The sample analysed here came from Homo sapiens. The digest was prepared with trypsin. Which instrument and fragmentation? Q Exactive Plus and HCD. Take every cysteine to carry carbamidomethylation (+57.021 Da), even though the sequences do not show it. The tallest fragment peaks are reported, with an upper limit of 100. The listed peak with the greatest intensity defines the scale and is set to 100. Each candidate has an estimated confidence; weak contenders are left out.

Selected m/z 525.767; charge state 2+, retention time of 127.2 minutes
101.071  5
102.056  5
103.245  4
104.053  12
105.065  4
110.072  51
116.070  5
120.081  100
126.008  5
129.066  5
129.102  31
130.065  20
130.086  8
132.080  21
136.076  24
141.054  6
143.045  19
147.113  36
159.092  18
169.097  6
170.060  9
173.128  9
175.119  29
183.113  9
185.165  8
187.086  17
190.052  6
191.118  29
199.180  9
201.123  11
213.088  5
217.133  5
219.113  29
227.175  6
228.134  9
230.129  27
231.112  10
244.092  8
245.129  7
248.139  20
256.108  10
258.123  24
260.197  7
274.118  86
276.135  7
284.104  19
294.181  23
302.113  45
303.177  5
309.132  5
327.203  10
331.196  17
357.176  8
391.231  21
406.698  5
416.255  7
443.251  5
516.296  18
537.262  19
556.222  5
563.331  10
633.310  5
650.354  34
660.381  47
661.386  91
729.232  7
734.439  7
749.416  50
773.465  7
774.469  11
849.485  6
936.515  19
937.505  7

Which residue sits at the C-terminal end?
Lysine (K)

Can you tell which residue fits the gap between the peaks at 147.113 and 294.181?
Here the gap is 147.068, a match for phenylalanine (F) with its residue mass of 147.068.

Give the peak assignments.
| m/z | ion |
|---|---|
| 147.11 | y1 +K |
| 294.18 | y2 +F |
| 537.26 | y4 +NE |
| 650.35 | y5 +L |
| 749.42 | y6 +V |
| 302.11 | b2 +DW |
| 129.10 | y1-18 |
| 130.09 | y1-17 |
| 284.10 | b2-18 |
| 274.12 | a2 |
| 327.20 | VLN internal |
| 357.18 | LNE internal |
| 102.06 | imm E |
| 120.08 | imm F |
| 159.09 | imm W |

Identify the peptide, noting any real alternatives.
  DWVLNEFK 0.99

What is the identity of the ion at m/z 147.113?
m/z: 147.113 | Ion: y1 | Description: the last residue (K), charge 1+

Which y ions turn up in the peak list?
y1, y2, y4, y5 and y6.